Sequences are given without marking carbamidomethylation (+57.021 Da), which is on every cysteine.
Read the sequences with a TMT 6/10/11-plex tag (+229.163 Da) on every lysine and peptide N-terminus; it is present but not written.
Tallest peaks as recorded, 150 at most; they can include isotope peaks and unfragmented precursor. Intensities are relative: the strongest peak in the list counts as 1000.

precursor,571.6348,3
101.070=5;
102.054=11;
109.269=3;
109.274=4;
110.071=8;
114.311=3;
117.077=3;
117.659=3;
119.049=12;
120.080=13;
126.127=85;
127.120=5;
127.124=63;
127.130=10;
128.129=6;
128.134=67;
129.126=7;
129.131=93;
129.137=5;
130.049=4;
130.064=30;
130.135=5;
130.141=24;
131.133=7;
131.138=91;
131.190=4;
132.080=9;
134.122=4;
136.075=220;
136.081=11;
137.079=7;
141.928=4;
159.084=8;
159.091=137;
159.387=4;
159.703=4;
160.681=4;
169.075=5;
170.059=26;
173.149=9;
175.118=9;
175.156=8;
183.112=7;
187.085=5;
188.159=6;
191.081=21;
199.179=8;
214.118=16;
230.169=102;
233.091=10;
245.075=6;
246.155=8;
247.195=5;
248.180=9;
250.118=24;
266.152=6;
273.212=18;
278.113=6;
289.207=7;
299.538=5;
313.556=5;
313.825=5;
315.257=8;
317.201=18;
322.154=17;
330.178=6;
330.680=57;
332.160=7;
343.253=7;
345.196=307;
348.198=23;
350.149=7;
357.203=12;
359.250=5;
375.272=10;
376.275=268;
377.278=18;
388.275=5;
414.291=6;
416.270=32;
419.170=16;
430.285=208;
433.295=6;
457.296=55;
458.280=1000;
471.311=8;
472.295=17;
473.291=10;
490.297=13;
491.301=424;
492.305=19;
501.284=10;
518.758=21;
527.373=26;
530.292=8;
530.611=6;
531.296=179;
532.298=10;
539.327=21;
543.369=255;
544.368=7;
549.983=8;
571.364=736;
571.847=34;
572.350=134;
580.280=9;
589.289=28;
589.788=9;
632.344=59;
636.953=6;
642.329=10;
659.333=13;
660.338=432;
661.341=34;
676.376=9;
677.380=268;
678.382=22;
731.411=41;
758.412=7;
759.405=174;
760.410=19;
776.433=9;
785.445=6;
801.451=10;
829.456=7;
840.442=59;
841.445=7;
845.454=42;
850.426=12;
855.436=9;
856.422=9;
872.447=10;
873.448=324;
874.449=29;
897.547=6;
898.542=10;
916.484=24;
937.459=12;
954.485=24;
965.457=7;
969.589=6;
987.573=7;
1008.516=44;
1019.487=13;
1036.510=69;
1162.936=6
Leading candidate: SVDEVNYWDK
Conf.: confident
Modified residues: only the fixed ones
Elemental formula: C72[13C]8H119N15[15N]2O24
Backbone bonds with an ion: 9 of 9
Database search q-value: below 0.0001
From protein: 2-oxoisovalerate dehydrogenase subunit alpha (TMEM91, A0ABI7XAC1)
Residues: 446-455
Residues the ladder does not order: none
Peak identities: b4+ at 660.338 | y2+ at 491.301 | b6+ at 873.448 | y3+ at 677.380 | y1+ at 376.275 | immonium Y at 136.075 | b3+ at 531.296 | b5+ at 759.405 | immonium W at 159.091 | tag ion at 230.169 | tag reporter at 129.131 | tag reporter at 131.138 | tag reporter at 126.127 | b7+ at 1036.510 | tag reporter at 128.134 | tag reporter at 127.124 | a4+ at 632.344 | y4+ at 840.442 | y3-NH3++ at 330.680 | a7+ at 1008.516 | a6+ at 845.454 | a5+ at 731.411 | b4+ M+1 at 661.341 | b2+ at 416.270 | b6+ M+1 at 874.449 | internal NY-CO at 250.118 | tag reporter at 130.141 | y5+ at 954.485 | y3+ M+1 at 678.382 | y2+ M+1 at 492.305 | b5+ M+1 at 760.410 | b1+ at 317.201 | y1+ M+1 at 377.278 | internal YW-CO at 322.154 | internal VN at 214.118 | b7-NH3+ at 1019.487 | y5-NH3+ at 937.459 | immonium E at 102.054 | b4-H2O+ at 642.329 | y2-H2O+ at 473.291 | b3+ M+1 at 532.298 | tag reporter at 127.130 | b6-NH3+ at 856.422 | b6-H2O+ at 855.436 | y2++ at 246.155 | tag reporter at 129.126 | internal YW at 350.149 | immonium Y M+1 at 137.079 | tag reporter at 131.133 | a1+ at 289.207 | y4+ M+1 at 841.445 | internal NY at 278.113 | internal DE at 245.075 | tag reporter at 128.129 | y1-NH3+ at 359.250 | tag reporter at 129.137 | a2+ at 388.275 | tag reporter at 127.120 | tag reporter at 130.135

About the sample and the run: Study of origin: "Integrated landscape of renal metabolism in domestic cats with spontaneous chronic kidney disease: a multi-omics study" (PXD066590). The sample originates from Felis catus. Conditions of this sample: material: kidney cortex. Digestion of the proteins employed trypsin. Acquisition instrument: Orbitrap Fusion Lumos.